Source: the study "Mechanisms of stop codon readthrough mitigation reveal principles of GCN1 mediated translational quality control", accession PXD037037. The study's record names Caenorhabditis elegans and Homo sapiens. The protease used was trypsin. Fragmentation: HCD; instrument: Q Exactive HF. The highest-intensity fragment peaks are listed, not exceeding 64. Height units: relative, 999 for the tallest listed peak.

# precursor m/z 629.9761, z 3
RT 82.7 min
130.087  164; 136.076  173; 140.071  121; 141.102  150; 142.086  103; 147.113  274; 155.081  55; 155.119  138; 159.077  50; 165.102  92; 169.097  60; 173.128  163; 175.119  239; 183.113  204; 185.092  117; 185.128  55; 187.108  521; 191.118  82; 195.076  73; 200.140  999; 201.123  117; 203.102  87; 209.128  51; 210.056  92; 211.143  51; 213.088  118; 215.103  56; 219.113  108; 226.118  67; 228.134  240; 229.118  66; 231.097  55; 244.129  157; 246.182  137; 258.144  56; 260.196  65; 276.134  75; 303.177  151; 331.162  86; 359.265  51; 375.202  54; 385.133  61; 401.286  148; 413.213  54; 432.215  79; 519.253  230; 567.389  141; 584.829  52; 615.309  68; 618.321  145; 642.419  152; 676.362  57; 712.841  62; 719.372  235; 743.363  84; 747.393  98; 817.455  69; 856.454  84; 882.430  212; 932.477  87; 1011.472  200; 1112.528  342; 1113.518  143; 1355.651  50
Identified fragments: 175.119 (y1 +R) | 303.177 (y2 +Q) | 432.215 (y3 +E) | 519.253 (y4 +S) | 618.321 (y5 +V) | 719.372 (y6 +T) | 882.430 (y7 +Y) | 1011.472 (y8 +E) | 1112.528 (y9 +T) | 1355.651 (y11 +GK(cm)) | 228.134 (b2 +NI) | 375.202 (b3 +F) | 712.841 (y12-H2O^2) | 200.140 (a2) | 331.162 (internal SGK(cm)) | 136.076 (imm. Y)
Rank 1: NIFASGK(cm)TEYTVSEQR (medium, 70%) or another sequence or form (very low, 30%)